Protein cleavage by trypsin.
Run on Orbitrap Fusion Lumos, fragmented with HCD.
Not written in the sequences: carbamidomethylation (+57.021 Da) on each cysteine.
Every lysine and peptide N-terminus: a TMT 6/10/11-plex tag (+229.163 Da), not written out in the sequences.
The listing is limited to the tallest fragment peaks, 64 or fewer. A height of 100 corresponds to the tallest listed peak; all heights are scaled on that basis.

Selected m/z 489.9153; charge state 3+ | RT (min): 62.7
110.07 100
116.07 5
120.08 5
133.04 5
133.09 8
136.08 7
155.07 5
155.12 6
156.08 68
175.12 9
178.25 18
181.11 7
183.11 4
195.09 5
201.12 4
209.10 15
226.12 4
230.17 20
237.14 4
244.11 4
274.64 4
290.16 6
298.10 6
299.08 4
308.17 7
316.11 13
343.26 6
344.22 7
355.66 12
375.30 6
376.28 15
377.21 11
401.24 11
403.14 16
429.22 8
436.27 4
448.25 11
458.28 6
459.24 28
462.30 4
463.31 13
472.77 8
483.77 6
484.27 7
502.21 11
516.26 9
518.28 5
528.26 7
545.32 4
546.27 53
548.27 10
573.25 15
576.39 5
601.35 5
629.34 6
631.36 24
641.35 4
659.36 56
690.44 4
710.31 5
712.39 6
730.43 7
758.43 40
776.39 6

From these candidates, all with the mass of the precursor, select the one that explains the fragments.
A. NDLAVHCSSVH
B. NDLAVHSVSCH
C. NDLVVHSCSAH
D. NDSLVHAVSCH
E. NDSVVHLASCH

Candidate D, NDSLVHAVSCH.

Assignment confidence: 99%
Fragment matches:
110.07	Imm-H
133.04	Imm-C(cam)
156.08	y1
181.11	internal HA-CO
183.11	internal SL-H2O
201.12	internal SL
209.10	internal HA
230.17	cleaved tag
237.14	internal VH
298.10	y2-H2O
308.17	internal VHA
316.11	y2
344.22	b1
355.66	y6 2+
403.14	y3
448.25	b6 2+
459.24	b2
483.77	b7 2+
484.27	b7 2+ isotope
502.21	y4
518.28	a3
528.26	b3-H2O
546.27	b3
573.25	y5
631.36	a4
641.35	b4-H2O
659.36	b4
710.31	y6
730.43	a5
758.43	b5